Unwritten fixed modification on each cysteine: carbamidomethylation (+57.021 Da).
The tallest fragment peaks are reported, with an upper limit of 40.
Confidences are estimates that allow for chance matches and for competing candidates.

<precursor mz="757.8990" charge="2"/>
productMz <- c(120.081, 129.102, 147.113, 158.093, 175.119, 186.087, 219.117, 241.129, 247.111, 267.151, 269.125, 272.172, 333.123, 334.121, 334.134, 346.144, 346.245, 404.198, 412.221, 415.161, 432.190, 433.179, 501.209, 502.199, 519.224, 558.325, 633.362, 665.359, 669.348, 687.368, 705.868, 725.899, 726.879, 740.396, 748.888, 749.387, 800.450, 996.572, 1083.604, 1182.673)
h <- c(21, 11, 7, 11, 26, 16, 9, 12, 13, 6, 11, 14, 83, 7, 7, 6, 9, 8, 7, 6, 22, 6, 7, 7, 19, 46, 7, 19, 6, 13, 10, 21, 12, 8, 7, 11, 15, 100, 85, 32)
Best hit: NAM[Oxidation]VSPVLEPDAKK, probability 99%
Error: +1.6 ppm
Matched intensity: 81%
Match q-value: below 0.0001
Observed mass: 1513.783 Da
Explained peaks: 129.102 y(1)-H2O+, 147.113 y(1)+, 158.093 a(2)+, 186.087 b(2)+, 219.117 internal M[Oxidation]V-CO, 247.111 internal M[Oxidation]V, 269.125 b(3)-CH4SO+, 333.123 b(3)+, 346.245 y(3)+, 404.198 a(4)+, 412.221 internal PDAK, 415.161 b(4)-NH3+, 432.190 b(4)+, 501.209 b(5)-H2O+, 502.199 b(5)-NH3+, 519.224 b(5)+, 558.325 y(5)+, 633.362 y(12)-CH4SO++, 665.359 y(12)++, 687.368 y(6)+, 725.899 parent-CH4SO++, 748.888 parent-H2O++, 749.387 parent-NH3++, 800.450 y(7)+, 996.572 y(9)+, 1083.604 y(10)+, 1182.673 y(11)+

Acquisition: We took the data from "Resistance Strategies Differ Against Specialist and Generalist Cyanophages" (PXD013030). Digestion was done with trypsin. Tandem mass spectra were obtained on Q Exactive by means of HCD fragmentation.